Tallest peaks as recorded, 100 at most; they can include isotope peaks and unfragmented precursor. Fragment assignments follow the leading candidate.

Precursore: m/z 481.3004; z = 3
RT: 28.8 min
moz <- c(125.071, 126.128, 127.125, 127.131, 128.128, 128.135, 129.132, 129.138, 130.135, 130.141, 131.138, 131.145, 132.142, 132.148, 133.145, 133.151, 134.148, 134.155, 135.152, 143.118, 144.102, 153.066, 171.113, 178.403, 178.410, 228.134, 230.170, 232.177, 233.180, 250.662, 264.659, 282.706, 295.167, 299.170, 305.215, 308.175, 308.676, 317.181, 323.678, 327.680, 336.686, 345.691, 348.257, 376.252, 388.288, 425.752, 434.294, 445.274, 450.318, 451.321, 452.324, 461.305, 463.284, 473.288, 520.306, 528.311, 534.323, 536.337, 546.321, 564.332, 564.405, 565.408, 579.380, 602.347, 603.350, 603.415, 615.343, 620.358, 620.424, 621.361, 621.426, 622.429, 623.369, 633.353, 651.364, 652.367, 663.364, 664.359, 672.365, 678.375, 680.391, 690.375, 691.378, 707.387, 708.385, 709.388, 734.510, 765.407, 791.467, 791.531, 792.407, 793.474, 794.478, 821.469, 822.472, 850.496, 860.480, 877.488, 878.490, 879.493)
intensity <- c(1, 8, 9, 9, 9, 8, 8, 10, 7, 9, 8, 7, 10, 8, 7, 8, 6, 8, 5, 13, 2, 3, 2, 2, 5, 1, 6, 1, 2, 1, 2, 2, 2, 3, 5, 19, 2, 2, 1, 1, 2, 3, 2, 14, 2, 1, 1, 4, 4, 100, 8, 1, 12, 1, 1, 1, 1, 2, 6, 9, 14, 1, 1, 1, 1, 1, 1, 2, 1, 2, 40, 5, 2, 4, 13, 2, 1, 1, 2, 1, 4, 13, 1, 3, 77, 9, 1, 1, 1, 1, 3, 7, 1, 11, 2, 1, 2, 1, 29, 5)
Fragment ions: 451.32 = y(1), 564.41 = y(2), 282.71 = y(2)^2+, 621.43 = y(3), 734.51 = y(4), 791.53 = y(5), 376.25 = b(1), 463.28 = b(2), 564.33 = b(3), 651.36 = b(4), 708.39 = b(5), 821.47 = b(6), 878.49 = b(7), 434.29 = y(1)-NH3, 603.42 = y(3)-H2O, 445.27 = b(2)-H2O, 546.32 = b(3)-H2O, 633.35 = b(4)-H2O, 690.38 = b(5)-H2O, 860.48 = b(7)-H2O, 348.26 = a(1), 536.34 = a(3), 623.37 = a(4), 680.39 = a(5), 793.47 = a(6), 850.50 = a(7), 143.12 = internal GL-CO, 171.11 = internal GL, 228.13 = internal GLG, 305.22 = whole tag, 126.13 = reporter ion, 127.13 = reporter ion, 127.13 = reporter ion, 128.13 = reporter ion, 128.14 = reporter ion, 129.13 = reporter ion, 129.14 = reporter ion, 130.14 = reporter ion, 130.14 = reporter ion, 131.14 = reporter ion, 131.15 = reporter ion, 132.14 = reporter ion, 132.15 = reporter ion, 133.15 = reporter ion, 133.15 = reporter ion, 134.15 = reporter ion, 134.16 = reporter ion, 135.15 = reporter ion, 452.32 = y(1) isotope, 565.41 = y(2) isotope, 622.43 = y(3) isotope, 652.37 = b(4) isotope, 691.38 = b(5)-H2O isotope, 709.39 = b(5) isotope, 794.48 = a(6) isotope, 822.47 = b(6) isotope, 879.49 = b(7) isotope
Peptide call: [TMTpro]-ASTSGLGIK[TMTpro] (secure)
Modified residues: a TMTpro tag on the N-terminus and a TMTpro tag on K9 | Molecular formula: C51[13C]14H114N12[15N]4O19 | Mass error: -0.2 ppm | Share of listed intensity explained: 85% | Bond coverage: 8 of 8 | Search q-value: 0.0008 | From protein: Histone-lysine N-methyltransferase SETDB1 (SETDB1, Q15047) | Observed mass: 1440.879 Da | Order not shown by the fragments: none

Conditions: Species of origin: Homo sapiens. The protein sample was treated with trypsin for digestion. MS/MS on Orbitrap Fusion Lumos, fragmentation by HCD.